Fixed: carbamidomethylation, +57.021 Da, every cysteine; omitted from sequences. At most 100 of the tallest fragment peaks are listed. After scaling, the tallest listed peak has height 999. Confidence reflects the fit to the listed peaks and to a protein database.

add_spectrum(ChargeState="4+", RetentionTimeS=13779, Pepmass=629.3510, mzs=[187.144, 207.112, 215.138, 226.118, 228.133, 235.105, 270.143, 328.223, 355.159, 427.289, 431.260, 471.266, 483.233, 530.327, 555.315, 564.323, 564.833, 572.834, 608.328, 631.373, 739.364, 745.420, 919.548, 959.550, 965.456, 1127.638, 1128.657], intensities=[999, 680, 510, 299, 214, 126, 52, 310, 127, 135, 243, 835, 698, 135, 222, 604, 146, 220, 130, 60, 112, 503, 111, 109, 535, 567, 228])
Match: TILVVAEYEAGAVAPATLNTVAAAAK 0.90
Calculated monoisotopic mass: 2513.3741 Da | Species: Pseudomonas putida | Neutral mass: 2513.375 Da | Residues the ladder does not order: T1-I2, V5-A14, P15-A16, T17-L18, A22-K26
Explained peaks: a2 = 187.144; y12^2 = 564.323; y12 = 1127.638; b2 = 215.138; y8 = 745.420; b3 = 328.223; y5 = 431.260; y12-H2O^2 = 555.315; internal-LN = 228.133; b4 = 427.289; y6 = 530.327; y10 = 959.550; y7 = 631.373; internal-PAT = 270.143

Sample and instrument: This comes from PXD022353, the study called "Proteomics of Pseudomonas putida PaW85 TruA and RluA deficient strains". The sample comes from Pseudomonas putida KT2440. Cells grown in M9 glucose + casamino acids to mid-log (OD580 ~1.0); whole-cell proteome trypsin digested; label-free LC-MS/MS on Agilent 1200 nanoLC with LTQ Orbitrap XL; MaxQuant/Perseus quantification. Conditions of this sample: strain: PaW85 (KT2440 isogenic); material: whole cells; genotype: rluA deletion; medium: M9 glucose + casamino acids; time: mid-log phase. Proteolytic enzyme: trypsin. The experiment used LTQ Orbitrap XL as its mass spectrometer.